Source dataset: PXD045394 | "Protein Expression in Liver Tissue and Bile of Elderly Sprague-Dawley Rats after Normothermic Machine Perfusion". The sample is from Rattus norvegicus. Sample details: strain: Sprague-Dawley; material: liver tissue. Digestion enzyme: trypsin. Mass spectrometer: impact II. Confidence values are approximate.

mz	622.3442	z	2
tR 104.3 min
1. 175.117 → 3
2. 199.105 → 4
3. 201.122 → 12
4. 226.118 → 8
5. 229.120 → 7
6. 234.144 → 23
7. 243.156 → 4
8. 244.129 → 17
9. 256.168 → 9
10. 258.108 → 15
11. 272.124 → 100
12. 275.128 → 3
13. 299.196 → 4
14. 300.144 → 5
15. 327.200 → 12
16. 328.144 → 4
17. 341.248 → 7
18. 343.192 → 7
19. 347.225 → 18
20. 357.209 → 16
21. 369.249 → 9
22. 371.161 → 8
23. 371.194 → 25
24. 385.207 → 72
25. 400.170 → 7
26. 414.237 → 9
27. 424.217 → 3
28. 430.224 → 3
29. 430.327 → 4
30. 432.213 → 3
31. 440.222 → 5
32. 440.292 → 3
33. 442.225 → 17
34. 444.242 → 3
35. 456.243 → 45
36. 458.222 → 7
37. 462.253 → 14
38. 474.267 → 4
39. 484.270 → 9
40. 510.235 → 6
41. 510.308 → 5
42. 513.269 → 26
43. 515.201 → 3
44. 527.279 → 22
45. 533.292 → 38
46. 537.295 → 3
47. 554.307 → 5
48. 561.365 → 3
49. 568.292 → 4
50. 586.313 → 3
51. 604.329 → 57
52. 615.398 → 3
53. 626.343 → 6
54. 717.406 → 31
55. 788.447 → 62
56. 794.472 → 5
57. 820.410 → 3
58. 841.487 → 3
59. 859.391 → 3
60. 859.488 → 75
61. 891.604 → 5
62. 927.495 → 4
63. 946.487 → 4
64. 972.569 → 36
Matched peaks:
- y2+, 234.144
- y3+, 347.225
- y4+, 462.253
- y5+, 533.292
- y6+, 604.329
- y7+, 717.406
- y8+, 788.447
- y9+, 859.488
- y10+, 972.569
- b2+, 272.124
- b3+, 385.207
- b4+, 456.243
- b5+, 527.279
- y4-H2O+, 444.242
- y6-H2O+, 586.313
- a2+, 244.129
- a3+, 357.209
- internal-LS, 201.122
- internal-AAD, 258.108
- internal-AAIA, 327.200
- internal-ILAA, 369.249
- internal-IAAD, 371.194
Top candidate: [Carbamyl]-DILAAIAADLSK
Certainty: 90%
Calculated mass: 1242.6820 Da | Precursor mass error: -6.5 ppm | Matched intensity: 75% | Bonds covered: 9 of 11 | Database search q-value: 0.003 | Measured neutral mass: 1242.674 Da | Residues the ladder does not order: D1-I2, S11-K12